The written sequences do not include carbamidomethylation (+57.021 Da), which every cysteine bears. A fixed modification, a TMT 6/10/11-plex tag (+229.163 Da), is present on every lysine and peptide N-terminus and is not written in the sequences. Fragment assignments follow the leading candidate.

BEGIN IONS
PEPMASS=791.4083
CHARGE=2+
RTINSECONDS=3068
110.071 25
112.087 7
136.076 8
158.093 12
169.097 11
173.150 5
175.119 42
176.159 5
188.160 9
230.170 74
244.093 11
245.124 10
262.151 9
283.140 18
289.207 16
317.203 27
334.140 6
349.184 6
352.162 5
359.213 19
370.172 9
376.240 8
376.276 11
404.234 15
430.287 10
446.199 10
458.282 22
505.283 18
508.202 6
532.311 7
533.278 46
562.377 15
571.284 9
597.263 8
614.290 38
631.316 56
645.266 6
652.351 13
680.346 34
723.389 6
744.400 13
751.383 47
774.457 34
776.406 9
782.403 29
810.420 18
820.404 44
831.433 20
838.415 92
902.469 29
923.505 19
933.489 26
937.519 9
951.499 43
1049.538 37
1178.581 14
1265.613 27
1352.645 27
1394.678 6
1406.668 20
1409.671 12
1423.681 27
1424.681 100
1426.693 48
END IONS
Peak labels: 112.087 -> imm(R-NH3) | 158.093 -> y1-NH3 | 169.097 -> internal PA | 175.119 -> y1 | 230.170 -> tag ion | 245.124 -> y2-NH3 | 262.151 -> y2 | 283.140 -> internal PAN | 289.207 -> a1 | 317.203 -> b1 | 349.184 -> y3 | 370.172 -> internal PANS | 376.240 -> a2 | 404.234 -> b2 | 446.199 -> y4-NH3 | 505.283 -> a3 | 533.278 -> b3 | 614.290 -> y6-NH3 | 631.316 -> y6 | 652.351 -> a4 | 680.346 -> b4 | 723.389 -> a5 | 744.400 -> y7 | 751.383 -> b5 | 782.403 -> p-H2O^2 | 810.420 -> a6 | 820.404 -> b6-H2O | 831.433 -> y8 | 838.415 -> b6 | 902.469 -> y9 | 923.505 -> a7 | 933.489 -> b7-H2O | 951.499 -> b7 | 1049.538 -> y10 | 1178.581 -> y11 | 1265.613 -> y12
Possible sequences:
  SSEFASIPANSSR (99%)
Formula: C64[13C]4H109N18[15N]O24
Calculated monoisotopic mass: 1580.7997 Da
Bonds covered: 10 of 12
Species: Homo sapiens

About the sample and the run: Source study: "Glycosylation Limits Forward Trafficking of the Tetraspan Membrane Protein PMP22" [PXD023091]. Sample species: Homo sapiens. Digestion was done with trypsin. Note that fragmentation was by HCD.